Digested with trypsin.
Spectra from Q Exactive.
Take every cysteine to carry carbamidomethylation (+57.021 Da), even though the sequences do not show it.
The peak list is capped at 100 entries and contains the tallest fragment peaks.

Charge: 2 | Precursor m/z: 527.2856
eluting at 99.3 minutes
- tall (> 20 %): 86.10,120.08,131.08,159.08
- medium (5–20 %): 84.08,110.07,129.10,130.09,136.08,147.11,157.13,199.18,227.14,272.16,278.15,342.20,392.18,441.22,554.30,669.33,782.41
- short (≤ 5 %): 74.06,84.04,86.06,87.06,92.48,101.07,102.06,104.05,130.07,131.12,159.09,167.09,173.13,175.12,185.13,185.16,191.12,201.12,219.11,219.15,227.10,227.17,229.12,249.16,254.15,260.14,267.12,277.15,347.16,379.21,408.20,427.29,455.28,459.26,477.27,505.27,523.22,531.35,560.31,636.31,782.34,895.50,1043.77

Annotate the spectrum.
  84.08 K-NH3 immonium
  86.10 L/I immonium
  104.05 M immonium
  129.10 y1-H2O
  130.09 y1-NH3
  131.08 a2
  136.08 Y immonium
  147.11 y1
  157.13 int. AL-CO
  159.08 b2
  185.13 int. AL
  199.18 int. LL-CO
  201.12 int. LD-CO
  227.17 int. LL
  229.12 int. LD
  249.16 int. LY-CO
  254.15 b3-H2O
  260.14 y2-H2O
  272.16 b3
  277.15 int. LY
  278.15 y2
  342.20 int. LLD
  392.18 int. DLY
  408.20 int. LYM
  441.22 y3
  455.28 int. LLDL
  505.27 int. LDLY
  523.22 int. DLYM
  554.30 y4
  669.33 y5
  782.41 y6
  895.50 y7

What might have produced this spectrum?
{"SALLDLYMK": "99%"}

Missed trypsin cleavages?
The peptide contains none.

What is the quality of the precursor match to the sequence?
Calculation gives m/z 527.2861, hence an error of -0.9 ppm.

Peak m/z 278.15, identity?
m/z: 278.15 | Ion: y2 | Description: the last 2 residues (MK), charge 1+